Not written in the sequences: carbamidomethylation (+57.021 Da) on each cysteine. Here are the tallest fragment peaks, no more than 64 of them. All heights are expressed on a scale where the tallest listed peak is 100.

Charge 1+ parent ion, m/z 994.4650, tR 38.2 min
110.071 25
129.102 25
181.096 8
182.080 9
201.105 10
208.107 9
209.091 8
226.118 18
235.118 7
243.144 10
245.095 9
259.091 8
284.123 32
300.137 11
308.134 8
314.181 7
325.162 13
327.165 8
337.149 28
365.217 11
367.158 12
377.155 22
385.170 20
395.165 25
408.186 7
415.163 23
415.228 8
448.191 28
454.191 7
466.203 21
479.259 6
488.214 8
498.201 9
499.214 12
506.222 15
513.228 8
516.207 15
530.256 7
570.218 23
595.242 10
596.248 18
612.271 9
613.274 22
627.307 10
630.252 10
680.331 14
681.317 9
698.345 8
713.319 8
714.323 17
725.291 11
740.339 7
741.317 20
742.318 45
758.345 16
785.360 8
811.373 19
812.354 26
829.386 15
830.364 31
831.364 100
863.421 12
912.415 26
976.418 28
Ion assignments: 201.11: a2, 284.12: int PAD, 300.14: b3, 314.18: int NKA, 365.22: y3, 385.17: int PADT, 415.16: b4, 415.23: int TNKA, 479.26: y4, 488.21: a5, 498.20: b5-18, 499.21: int PADTN, 516.21: b5, 627.31: int PADTNK, 630.25: b6, 740.34: b7-18, 741.32: b7-17, 758.35: b7, 811.37: b8-18, 812.35: b8-17, 829.39: b8, 863.42: y8
Top candidate: MPADTNKAF
ID confidence: 0.99
Calculated mass: 993.4590 Da
Backbone bonds with an ion: 7 of 8
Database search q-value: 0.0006

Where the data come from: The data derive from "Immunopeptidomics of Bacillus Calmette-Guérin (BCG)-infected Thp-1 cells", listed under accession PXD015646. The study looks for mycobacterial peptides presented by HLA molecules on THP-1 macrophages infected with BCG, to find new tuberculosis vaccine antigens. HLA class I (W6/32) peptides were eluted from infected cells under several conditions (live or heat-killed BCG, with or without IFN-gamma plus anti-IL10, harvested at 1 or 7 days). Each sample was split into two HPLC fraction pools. The sample: organism: Homo sapiens infected with Mycobacterium bovis BCG; strain: THP-1; material: macrophage-like cells (PMA-differentiated); treatment: infection with BCG-GFP; extract: HLA class I-bound peptides (W6/32 immunoprecipitation); fraction: pooled even HPLC fractions. Which protease was used? None; the peptides were measured undigested. Measured on Orbitrap Fusion Lumos.